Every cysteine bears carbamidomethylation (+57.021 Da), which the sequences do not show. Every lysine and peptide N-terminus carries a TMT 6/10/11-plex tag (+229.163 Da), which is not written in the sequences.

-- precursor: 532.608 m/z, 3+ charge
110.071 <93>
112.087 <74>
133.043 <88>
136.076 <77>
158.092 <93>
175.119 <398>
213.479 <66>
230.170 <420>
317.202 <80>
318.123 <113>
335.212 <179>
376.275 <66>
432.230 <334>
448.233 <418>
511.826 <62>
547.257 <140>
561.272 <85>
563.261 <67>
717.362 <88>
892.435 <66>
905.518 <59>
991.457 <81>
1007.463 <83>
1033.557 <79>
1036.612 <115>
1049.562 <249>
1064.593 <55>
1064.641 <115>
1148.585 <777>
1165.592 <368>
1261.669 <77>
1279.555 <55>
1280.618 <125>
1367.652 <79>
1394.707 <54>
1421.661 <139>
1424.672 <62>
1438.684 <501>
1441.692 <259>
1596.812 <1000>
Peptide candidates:
  SN(deam)DKEDLCR | 0.99
Modifications: deamidation on N2; Calculated mass: 1594.8027 Da; Explained intensity: 48%; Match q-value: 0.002; Source protein: Serine protease inhibitor Kazal-type 5 (SPINK5, Q9NQ38); Species: Homo sapiens; Precursor neutral mass: 1594.802 Da
Peak labels: 112.087: immonium R-17 | 133.043: immonium C(cam) | 158.092: y1-17 | 175.119: y1 | 230.170: tag ion | 317.202: b1 | 318.123: y2-17 | 432.230: b2 | 448.233: y3 | 547.257: b3 | 563.261: y4 | 717.362: N(deam)DKE internal | 1033.557: b5 | 1049.562: y6 | 1148.585: b6 | 1261.669: b7

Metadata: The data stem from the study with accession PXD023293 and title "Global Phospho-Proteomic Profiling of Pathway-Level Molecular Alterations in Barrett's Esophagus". The analysed material came from Homo sapiens. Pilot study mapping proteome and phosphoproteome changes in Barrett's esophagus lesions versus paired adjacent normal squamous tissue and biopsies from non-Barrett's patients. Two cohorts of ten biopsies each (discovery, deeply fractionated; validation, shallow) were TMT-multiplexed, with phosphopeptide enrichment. Sample conditions: material: esophageal biopsy; multiplexed: Barrett's esophagus, paired adjacent normal and non-Barrett's control biopsies. Protease used: trypsin. Run on Q Exactive HF-X. These are deconvoluted peaks, so an ion of higher charge, the precursor included, can appear at its 1+ m/z.